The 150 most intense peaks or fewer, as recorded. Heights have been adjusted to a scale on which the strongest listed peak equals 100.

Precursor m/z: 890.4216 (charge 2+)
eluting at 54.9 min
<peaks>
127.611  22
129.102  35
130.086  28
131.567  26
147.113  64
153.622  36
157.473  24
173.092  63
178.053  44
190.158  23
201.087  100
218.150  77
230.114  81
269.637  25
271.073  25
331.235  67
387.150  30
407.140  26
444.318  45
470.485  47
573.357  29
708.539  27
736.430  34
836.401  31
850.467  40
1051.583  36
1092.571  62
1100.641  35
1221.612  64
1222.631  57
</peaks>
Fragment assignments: 147.11 = y1, 218.15 = y2, 331.24 = y3, 444.32 = y4, 573.36 = y5, 736.43 = y6, 850.47 = y7, 1092.57 = y10, 1221.61 = y11, 201.09 = b2, 129.10 = y1-H2O, 130.09 = y1-NH3, 173.09 = a2, 230.11 = internal TQ, 387.15 = internal QEE
Match: AETQEEGNANYEILAK, probability 99%
Modified residues: none
Elemental formula: C75H118N20O30
Error: -2.0 ppm
Intensity explained: 63%
Backbone bonds with an ion: 10 of 15
Measured neutral mass: 1778.829 Da

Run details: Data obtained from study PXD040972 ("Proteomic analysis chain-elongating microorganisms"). Recorded for this sample: organism: Clostridium kluyveri-dominated enrichment culture; material: cell pellet; medium: mineral medium. Cleaved with trypsin. Instrument = Q Exactive; fragmentation = HCD.